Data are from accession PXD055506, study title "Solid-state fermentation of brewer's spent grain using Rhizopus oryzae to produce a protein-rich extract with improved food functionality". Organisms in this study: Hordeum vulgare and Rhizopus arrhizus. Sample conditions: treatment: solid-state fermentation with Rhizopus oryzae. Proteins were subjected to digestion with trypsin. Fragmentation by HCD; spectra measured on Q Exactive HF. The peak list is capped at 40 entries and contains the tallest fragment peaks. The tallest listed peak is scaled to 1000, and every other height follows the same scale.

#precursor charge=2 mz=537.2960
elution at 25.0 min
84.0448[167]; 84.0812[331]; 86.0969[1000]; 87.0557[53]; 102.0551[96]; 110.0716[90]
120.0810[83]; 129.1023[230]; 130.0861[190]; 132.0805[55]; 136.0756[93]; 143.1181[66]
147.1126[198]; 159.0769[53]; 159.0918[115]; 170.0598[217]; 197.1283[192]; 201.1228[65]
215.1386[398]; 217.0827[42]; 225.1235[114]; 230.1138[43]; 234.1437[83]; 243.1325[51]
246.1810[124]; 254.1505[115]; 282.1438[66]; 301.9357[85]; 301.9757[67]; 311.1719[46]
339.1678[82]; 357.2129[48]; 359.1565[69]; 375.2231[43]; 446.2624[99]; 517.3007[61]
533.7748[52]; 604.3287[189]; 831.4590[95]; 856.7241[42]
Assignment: ELGGLSAAEVK (confidence 99%)
Modifications: none | Chemical formula: C46H80N12O17 | Calculated monoisotopic mass: 1072.5764 Da | Error: +0.9 ppm | Intensity explained: 72% | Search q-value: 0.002 | Protein's organism: Rhizopus oryzae | Order not shown by the fragments: E1-L2, G3-L5
Labelled peaks: imm E-H2O 84.0448; imm K-NH3 84.0812; imm L/I 86.0969; a1 102.0551; y1-H2O 129.1023; y1-NH3 130.0861; y1 147.1126; int. SA 159.0769; int. LS 201.1228; a2 215.1386; b2-H2O 225.1235; int. SAA 230.1138; b2 243.1325; y2 246.1810; b3-H2O 282.1438; b4-H2O 339.1678; y3-H2O 357.2129; int. SAAE 359.1565; y3 375.2231; y4 446.2624; y5 517.3007; y6 604.3287; y9 831.4590